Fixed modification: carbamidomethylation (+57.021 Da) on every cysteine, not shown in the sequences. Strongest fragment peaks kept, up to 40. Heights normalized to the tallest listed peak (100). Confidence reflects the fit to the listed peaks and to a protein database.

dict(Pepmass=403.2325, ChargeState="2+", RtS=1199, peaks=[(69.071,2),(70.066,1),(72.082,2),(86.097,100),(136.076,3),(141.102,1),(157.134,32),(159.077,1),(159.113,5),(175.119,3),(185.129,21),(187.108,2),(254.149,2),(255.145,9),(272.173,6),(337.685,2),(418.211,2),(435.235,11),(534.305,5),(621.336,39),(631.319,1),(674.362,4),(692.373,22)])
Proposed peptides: {"IASVYPR": 0.99}
Molecular formula: C37H60N10O10
Monoisotopic mass: 804.4494 Da
Bonds covered: 5 of 6
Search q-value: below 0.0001
Protein match: Transcriptional regulator LrhA (lrhA, A0A6L9JNX2)
Peaks accounted for: 70.066 is imm P, 72.082 is imm V, 86.097 is imm L/I, 136.076 is imm Y, 157.134 is a2+, 159.077 is int(AS), 159.113 is int(SV-CO), 175.119 is y1+, 185.129 is b2+, 187.108 is int(SV), 254.149 is b3-H2O+, 255.145 is y2-NH3+, 272.173 is y2+, 337.685 is y6-H2O++, 418.211 is y3-NH3+, 435.235 is y3+, 621.336 is y5+, 674.362 is y6-H2O+, 692.373 is y6+

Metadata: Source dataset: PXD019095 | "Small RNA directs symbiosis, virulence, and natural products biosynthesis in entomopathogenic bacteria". The material is from Photorhabdus laumondii. Proteolysis was carried out with trypsin. Mass spectrometer: Q Exactive.